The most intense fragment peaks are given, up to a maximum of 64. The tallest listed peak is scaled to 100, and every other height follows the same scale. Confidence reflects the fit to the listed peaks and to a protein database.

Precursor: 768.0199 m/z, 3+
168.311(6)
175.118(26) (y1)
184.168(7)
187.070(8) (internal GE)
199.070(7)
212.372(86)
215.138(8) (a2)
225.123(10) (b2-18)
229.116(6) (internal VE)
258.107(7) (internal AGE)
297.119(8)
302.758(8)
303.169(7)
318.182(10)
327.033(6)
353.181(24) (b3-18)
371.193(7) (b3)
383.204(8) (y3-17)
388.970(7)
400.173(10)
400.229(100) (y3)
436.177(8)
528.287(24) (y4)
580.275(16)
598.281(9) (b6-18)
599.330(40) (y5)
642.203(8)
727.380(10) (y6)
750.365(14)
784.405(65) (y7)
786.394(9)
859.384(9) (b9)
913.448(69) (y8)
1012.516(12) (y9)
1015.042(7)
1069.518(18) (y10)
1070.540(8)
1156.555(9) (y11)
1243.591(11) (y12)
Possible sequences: {"ELQSSAGEGAESSGVEGQAQPQR": 0.99}
Bond coverage: 13 of 22
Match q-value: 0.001
Protein match: Rhodanese domain-containing protein (CHLRE_09g416850v5, A0A2K3DG19)
Position in protein: 1596-1618
Order not fixed by the main ion series: E1-Q3, S4-G9, A10-E11, P21-Q22

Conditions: Biological source: Chlamydomonas reinhardtii. Sample conditions: material: cells; extract: N-terminal peptides enriched by strong cation exchange; mix: wild type (light label) and metacaspase mutant (heavy label). Proteins were cut into peptides with trypsin. MS instrument: Q Exactive HF | fragmentation: HCD.